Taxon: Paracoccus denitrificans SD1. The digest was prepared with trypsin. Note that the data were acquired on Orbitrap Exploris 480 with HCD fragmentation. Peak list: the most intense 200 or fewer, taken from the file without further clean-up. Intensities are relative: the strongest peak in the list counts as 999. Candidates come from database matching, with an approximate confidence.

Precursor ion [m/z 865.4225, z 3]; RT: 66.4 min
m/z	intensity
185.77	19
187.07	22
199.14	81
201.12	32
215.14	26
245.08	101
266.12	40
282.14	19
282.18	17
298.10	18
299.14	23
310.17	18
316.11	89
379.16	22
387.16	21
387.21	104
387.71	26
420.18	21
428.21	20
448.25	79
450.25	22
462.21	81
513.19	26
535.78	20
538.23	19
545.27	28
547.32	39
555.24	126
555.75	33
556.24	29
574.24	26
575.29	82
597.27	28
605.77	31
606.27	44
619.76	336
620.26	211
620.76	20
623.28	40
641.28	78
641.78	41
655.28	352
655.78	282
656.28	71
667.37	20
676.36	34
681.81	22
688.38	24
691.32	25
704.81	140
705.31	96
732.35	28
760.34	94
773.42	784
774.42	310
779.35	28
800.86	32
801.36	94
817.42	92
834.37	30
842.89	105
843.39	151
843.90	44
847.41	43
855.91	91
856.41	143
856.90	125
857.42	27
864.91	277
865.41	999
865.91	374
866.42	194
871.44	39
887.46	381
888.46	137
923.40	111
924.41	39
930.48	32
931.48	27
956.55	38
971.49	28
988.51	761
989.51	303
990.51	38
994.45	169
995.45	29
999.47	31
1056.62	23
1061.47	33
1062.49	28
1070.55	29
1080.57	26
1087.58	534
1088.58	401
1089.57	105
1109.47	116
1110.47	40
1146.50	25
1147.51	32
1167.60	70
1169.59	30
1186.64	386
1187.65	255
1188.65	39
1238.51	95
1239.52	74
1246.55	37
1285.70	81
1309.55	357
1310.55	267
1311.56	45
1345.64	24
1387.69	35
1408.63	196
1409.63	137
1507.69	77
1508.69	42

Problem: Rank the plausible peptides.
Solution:
  GAHLAM[Oxidation]YYADEAVVVTNPEVSSVR: 99%

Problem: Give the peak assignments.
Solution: 773.42 -> y7 | 988.51 -> y9 | 1087.58 -> y10 | 1088.58 -> y10 13C | 1186.64 -> y11 | 887.46 -> y8 | 1309.55 -> b12 | 655.28 -> b12²⁺ | 619.76 -> b11²⁺ | 774.42 -> y7 13C | 989.51 -> y9 13C | 655.78 -> b12²⁺ 13C | 1310.55 -> b12 13C | 1187.65 -> y11 13C | 620.26 -> b11²⁺ 13C | 1408.63 -> b13 | 994.45 -> b9 | 704.81 -> b13²⁺ | 1409.63 -> b13 13C | 888.46 -> y8 13C | 555.24 -> b10²⁺ | 1109.47 -> b10 | 923.40 -> b8 | 387.21 -> y7²⁺ | 245.08 -> int DE | 705.31 -> b13²⁺ 13C | 1238.51 -> b11 | 760.34 -> b7 | 316.11 -> int ADE | 462.21 -> b8²⁺ | 199.14 -> int VV | 1285.70 -> y12 | 448.25 -> y4 | 1507.69 -> b14 | 1239.52 -> b11 13C | 656.28 -> b12²⁺ 13C2 | 1311.56 -> b12 13C2 | 1508.69 -> b14 13C | 266.12 -> b3 | 1110.47 -> b10 13C | 1188.65 -> y11 13C2 | 924.41 -> b8 13C | 547.32 -> y5 | 990.51 -> y9 13C2 | 676.36 -> y6 | 201.12 -> int VT | 995.45 -> b9 13C | 1070.55 -> y10-NH3 | 732.35 -> a7 | 971.49 -> y9-NH3 | 387.71 -> y7²⁺ 13C | 513.19 -> int YYAD | 450.25 -> b5 | 187.07 -> int AD | 535.78 -> y10-NH3²⁺ | 620.76 -> b11²⁺ 13C2 | 298.10 -> int ADE-H2O

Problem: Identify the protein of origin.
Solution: Septum site-determining protein MinD (Pden_4712, A1BB79), residues 99 to 122.

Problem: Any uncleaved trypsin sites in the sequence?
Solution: There are none.

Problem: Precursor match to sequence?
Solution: Calculated m/z: 865.4234; error: -1.0 ppm.

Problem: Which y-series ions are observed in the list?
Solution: y4, y5, y6, y7, y8, y9, y10, y11 and y12.